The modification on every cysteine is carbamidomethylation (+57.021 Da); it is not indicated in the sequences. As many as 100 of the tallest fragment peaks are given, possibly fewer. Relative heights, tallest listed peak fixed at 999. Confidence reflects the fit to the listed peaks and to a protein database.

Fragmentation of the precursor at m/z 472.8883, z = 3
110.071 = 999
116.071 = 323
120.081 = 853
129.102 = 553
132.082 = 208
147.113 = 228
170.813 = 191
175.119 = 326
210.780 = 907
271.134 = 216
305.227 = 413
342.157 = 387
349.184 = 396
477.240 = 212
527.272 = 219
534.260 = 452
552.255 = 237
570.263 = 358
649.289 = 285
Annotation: 175.119 -> y1 +R | 349.184 -> y3 +SS | 477.240 -> y5 +GA | 534.260 -> y6 +G | 649.289 -> y7 +D | 342.157 -> b3 +FGH | 570.263 -> b5 +ID | 552.255 -> b5-H2O | 110.071 -> imm. H | 120.081 -> imm. F
Top candidate: FGHIDPTDGGASSR
Confidence: high
Other candidates: none
Modifications: none
Calculated mass: 1415.6430 Da
Precursor error: +0.1 ppm
Explained intensity: 58%
Cleavages seen: 7 of 13
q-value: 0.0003
Order not shown by the fragments: F1-H3, I4-D5, P6-T7, G10-A11

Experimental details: The sample was sourced from Cupriavidus necator H16. Conditions of this sample: strain: Re2058/pCB113 (derived from H16); material: promoter pull-down eluate from crude protein extract; medium: mineral salts medium with canola oil and urea; treatment: promoter DNA pull-down. Peptides were generated by digestion with trypsin. Measured on Q Exactive HF. These are deconvoluted peaks, so an ion of higher charge, the precursor included, can appear at its 1+ m/z.